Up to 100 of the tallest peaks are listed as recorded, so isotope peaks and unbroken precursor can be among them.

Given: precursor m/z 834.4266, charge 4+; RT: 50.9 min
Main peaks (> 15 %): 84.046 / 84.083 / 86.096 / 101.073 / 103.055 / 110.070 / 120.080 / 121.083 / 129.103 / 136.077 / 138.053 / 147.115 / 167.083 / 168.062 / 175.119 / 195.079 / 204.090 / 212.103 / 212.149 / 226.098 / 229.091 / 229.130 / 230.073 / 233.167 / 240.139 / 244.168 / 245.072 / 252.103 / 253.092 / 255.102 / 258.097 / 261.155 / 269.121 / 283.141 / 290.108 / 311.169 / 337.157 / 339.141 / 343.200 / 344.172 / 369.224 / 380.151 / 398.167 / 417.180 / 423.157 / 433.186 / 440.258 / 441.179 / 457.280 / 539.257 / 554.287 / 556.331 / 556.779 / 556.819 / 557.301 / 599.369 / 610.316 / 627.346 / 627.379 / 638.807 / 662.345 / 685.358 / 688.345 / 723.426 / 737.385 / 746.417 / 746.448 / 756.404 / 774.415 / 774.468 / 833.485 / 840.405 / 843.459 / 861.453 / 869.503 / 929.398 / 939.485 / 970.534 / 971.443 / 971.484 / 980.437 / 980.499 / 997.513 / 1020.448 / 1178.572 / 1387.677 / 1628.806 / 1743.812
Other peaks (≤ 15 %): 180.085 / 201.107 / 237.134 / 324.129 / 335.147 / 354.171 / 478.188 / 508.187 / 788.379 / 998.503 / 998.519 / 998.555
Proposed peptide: RLASQAFSHNM[+15.9949]QLQDESVFLFIAGGNPNVK [0.99]
Modified residues: oxidation on M11; Formula: C147H228N42O45S; Intensity explained: 40%; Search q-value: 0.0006; Species: Helicobacter pylori; Order not fixed by the main ion series: R1-Q5, M11-Q12, L13-Q14, E16-S17, V18-I22, G24-N26, P27-V29
Marked peaks: 86.096 (immonium L/I) | 110.070 (immonium H) | 120.080 (immonium F) | 121.083 (immonium F isotope) | 129.103 (y1-H2O+) | 147.115 (y1+) | 229.091 (int. GGN) | 269.121 (int. GNP) | 311.169 (int. PNV) | 339.141 (int. SHN) | 343.200 (y3-NH3+) | 440.258 (y4-NH3+) | 457.280 (y4+) | 554.287 (y5-NH3+) | 556.331 (b5+) | 556.779 (b10++) | 556.819 (y11-NH3++) | 610.316 (b6-NH3+) | 627.346 (b6+) | 685.358 (y7+) | 756.404 (y8+) | 774.415 (b7+) | 843.459 (b8-H2O+) | 861.453 (b8+) | 971.443 (b17-H2O++) | 980.437 (b17++) | 980.499 (b9-H2O+) | 998.503 (b9+) | 1387.677 (b12+) | 1628.806 (b14+) | 1743.812 (b15+)

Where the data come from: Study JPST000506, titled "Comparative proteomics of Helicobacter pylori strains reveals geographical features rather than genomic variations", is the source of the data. Proteins were subjected to digestion with trypsin.